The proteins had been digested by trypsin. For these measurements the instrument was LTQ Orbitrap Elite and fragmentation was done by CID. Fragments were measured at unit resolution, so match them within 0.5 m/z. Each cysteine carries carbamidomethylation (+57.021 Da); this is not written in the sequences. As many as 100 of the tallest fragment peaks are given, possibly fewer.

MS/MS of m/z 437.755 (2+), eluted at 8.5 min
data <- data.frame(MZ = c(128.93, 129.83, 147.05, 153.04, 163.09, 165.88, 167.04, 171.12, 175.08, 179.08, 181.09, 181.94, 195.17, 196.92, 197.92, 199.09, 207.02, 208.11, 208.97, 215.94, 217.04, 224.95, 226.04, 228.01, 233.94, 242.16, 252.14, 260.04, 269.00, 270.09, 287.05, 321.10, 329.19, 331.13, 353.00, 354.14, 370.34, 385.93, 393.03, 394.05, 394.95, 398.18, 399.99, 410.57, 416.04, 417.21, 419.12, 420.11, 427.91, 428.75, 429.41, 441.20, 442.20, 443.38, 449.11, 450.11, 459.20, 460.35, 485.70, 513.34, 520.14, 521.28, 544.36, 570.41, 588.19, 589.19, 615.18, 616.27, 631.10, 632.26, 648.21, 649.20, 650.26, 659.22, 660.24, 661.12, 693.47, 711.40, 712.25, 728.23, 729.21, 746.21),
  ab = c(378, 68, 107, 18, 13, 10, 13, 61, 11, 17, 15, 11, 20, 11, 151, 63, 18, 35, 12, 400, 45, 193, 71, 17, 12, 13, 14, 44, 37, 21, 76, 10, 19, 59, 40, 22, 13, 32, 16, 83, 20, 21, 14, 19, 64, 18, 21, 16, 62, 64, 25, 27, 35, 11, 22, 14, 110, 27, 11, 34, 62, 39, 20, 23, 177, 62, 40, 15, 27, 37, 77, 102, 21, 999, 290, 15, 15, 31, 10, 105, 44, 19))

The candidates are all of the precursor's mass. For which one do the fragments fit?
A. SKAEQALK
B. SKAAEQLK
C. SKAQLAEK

Best fit: A

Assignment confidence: 99%
Peak identities:
- 128.93: y1-H2O
- 147.05: y1
- 197.92: b2-H2O
- 215.94: b2
- 260.04: y2
- 269.00: b3-H2O
- 287.05: b3
- 331.13: y3
- 394.05: y7^2
- 416.04: b4
- 417.21: b4 M+1
- 441.20: y4-H2O
- 442.20: y4-NH3
- 443.38: y4-NH3 M+1
- 459.20: y4
- 460.35: y4 M+1
- 588.19: y5
- 589.19: y5 M+1
- 615.18: b6
- 616.27: b6 M+1
- 659.22: y6
- 660.24: y6 M+1
- 728.23: b7
- 729.21: b7 M+1